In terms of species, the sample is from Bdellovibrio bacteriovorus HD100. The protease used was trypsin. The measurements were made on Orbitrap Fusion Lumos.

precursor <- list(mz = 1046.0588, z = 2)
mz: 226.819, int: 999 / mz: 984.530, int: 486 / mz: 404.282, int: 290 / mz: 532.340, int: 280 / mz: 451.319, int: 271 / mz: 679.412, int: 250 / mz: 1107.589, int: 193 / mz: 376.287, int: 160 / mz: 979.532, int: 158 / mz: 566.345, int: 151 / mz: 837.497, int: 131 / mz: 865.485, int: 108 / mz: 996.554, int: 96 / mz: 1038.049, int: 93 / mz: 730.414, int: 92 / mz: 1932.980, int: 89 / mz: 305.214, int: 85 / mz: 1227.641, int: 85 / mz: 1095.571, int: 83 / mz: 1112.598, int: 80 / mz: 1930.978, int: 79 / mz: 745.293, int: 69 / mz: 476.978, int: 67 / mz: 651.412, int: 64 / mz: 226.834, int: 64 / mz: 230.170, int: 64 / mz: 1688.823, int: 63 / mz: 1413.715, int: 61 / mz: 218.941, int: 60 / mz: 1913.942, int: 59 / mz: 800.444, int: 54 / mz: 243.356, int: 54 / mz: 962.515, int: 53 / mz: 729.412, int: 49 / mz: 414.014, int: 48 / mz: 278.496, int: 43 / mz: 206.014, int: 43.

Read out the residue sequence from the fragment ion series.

For the precursor at m/z 1046.0588 in charge state 2+, the neutral mass is 2090.103 Da.

y series, read from the C-terminus, starting from water plus a proton (19.018):
y1 451.319: +432.301 = K(+304.21)
y2 566.345: +115.026 = D
y3 729.412: +163.067 = Y
y4 800.444: +71.032 = A
y6 984.530: +184.086 = a gap that may be P + S (this step gives no order)
y7 1112.598: +128.068 = Q
From the last y ion up to MH+: 978.51 = a stretch of undetermined residues

Here is the b series, read from the N-terminus and starting from a proton (1.007):
b1 404.282: +403.275 = V with the terminal +304.21
b2 532.340: +128.058 = Q
b3 679.412: +147.072 = F
b4 865.485: +186.073 = W
b5 979.532: +114.047 = N
b6 1107.589: +128.057 = Q

So far the sequence reads [TMTpro]-VQFWNQ(184.086 Da)AYDK[TMTpro], with masses in place of the unread parts.

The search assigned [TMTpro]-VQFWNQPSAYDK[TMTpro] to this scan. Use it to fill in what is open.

PS weighs 184.085, for the gap of 184.086.
The whole peptide comes to 2090.108 Da, against 2090.103 measured.

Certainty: 0.99
Annotated peaks: 305.214: cleaved tag, 376.287: a1, 404.282: b1, 451.319: y1, 532.340: b2, 566.345: y2, 651.412: a3, 679.412: b3, 729.412: y3, 800.444: y4, 837.497: a4, 865.485: b4, 962.515: b5-17, 979.532: b5, 984.530: y6, 1095.571: y7-17, 1107.589: b6, 1112.598: y7